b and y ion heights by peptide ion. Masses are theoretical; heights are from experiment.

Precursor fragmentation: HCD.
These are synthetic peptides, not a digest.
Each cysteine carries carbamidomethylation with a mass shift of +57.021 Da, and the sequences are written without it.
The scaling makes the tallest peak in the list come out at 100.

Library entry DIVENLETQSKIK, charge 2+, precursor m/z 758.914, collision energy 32
147.113 14 y1
229.118 100 b2
260.197 11 y2
328.187 28 b3
388.292 3 y3
457.229 9 b4
475.324 14 y4
530.803 11 y9++
571.272 7 b5
595.325 12 y10++
603.382 8 y5
644.859 27 y11++
684.356 8 b6
704.430 32 y6
833.473 46 y7
946.557 24 y8
1060.600 54 y9
1189.642 54 y10
1288.711 23 y11

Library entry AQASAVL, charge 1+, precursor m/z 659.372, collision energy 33
200.103 100 b2
231.170 13 y2
271.140 52 b3
358.172 20 b4
429.209 23 b5
528.278 8 b6

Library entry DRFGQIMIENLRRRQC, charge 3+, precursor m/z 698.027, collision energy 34
179.048 100 y1
272.135 19 b2
463.208 12 y3
501.772 25 y7++
604.284 12 b5
619.309 12 y4
717.368 12 b6
737.385 12 b12++
744.898 6 y11++
815.436 6 b13++
837.438 12 y13++
848.408 12 b7
910.972 12 y14++

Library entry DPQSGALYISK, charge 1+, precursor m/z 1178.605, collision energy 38
147.113 10 y1
213.087 13 b2
234.145 58 y2
341.146 27 b3
347.229 22 y3
428.178 19 b4
485.199 28 b5
510.292 21 y4
556.236 100 b6
623.376 8 y5
669.320 44 b7
694.413 2 y6
751.435 3 y7
832.384 11 b8
838.467 4 y8
1063.578 3 y10

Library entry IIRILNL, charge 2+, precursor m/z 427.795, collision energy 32
132.102 39 y1
227.175 12 b2
246.145 14 y2
248.684 4 b4++
383.277 49 b3
496.361 39 b4
609.445 65 b5
628.414 73 y5
723.488 100 b6
741.498 53 y6

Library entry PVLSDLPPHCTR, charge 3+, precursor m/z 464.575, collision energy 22
175.119 1 y1
197.128 32 b2
287.132 3 y4++
310.213 8 b3
335.658 3 y5++
384.185 55 y6++
436.197 5 y3
440.727 29 y7++
478.764 1 b9++
498.240 4 y8++
512.271 19 b5
541.756 29 y9++
573.256 6 y4
598.298 100 y10++
625.356 11 b6
647.832 21 y11++
670.309 27 y5
767.362 28 y6

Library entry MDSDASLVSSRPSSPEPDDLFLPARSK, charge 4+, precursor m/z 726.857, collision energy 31
247.075 38 b2
279.672 9 y5++
334.107 7 b3
336.214 6 y6++
409.748 3 y7++
449.134 7 b4
461.283 2 y4
466.290 4 y8++
520.171 4 b5
523.803 4 y9++
558.336 100 y5
607.203 2 b6
629.843 29 y11++
671.420 33 y6
696.024 6 y19+++
720.287 2 b7
729.046 7 y20+++
742.891 5 y13++
766.741 6 y21+++
795.752 10 y22+++
818.488 36 y7
857.773 3 y24+++
878.449 5 y16++
886.784 7 y25+++
925.126 6 y26+++
931.572 8 y8
956.500 2 y17++
987.423 3 b19++
1000.016 5 y18++
1043.532 27 y19++
1046.599 5 y9
1093.066 20 y20++
1149.608 6 y21++
1161.626 4 y10
1193.124 7 y22++
1228.643 2 y23++
1258.679 13 y11